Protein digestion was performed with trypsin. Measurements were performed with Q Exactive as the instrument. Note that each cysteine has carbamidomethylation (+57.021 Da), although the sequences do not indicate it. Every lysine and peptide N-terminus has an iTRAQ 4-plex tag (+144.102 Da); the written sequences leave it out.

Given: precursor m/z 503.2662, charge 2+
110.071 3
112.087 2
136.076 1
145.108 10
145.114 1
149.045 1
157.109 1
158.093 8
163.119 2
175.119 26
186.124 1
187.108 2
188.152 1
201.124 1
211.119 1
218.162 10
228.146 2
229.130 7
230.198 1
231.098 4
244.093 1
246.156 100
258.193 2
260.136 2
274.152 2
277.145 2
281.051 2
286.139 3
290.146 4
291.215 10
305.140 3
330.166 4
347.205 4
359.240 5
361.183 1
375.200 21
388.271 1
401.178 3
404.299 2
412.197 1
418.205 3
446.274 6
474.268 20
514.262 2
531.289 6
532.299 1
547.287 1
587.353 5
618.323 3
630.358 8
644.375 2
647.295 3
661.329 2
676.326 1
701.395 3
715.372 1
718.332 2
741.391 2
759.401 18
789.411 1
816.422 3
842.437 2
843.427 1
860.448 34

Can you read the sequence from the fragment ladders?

Precursor m/z 503.2662 at 2+ works out to 1004.518 Da neutral mass.

Starting from water plus a proton (19.018), the y series reads from the C-terminus:
y1 175.119: +156.101 = R
y3 359.240: +184.121 = a gap consistent with A + L/I
y4 474.268: +115.028 = D
y6 701.395: +227.127 = a gap consistent with A + R, or L/I + N, or Q + V
Intact peptide (MH+) less the final y ion: 304.13 = C(+57.02) with the terminal +144.10

b ladder as read from the N-terminus, with a proton (1.007) as the base:
b1 305.140: +304.133 = C(+57.02) with the terminal +144.10
b? 647.295: +342.155 = residues left unassigned
b? 718.332: +71.037 = A
Last b ion to whole peptide (MH+, less water): 269.18 = a gap consistent with L/I + R

Given the precursor mass, the b ion at 718.332 and the y ion at 175.119 break bonds that are 113.08 apart: L/I

From these steps alone: C[227.127]DALR. I and L are not distinguished.

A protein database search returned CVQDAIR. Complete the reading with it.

227.127 = VQ (calculated 227.127)
The peptide's calculated mass is 1004.519 Da.

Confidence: good, 95%
Interpreted peaks: 112.087 is imm R-NH3; 145.108 is whole tag; 157.109 is y1-H2O; 158.093 is y1-NH3; 175.119 is y1; 277.145 is a1; 305.140 is b1; 359.240 is y3; 474.268 is y4; 514.262 is b3-H2O; 647.295 is b4; 701.395 is y6; 718.332 is b5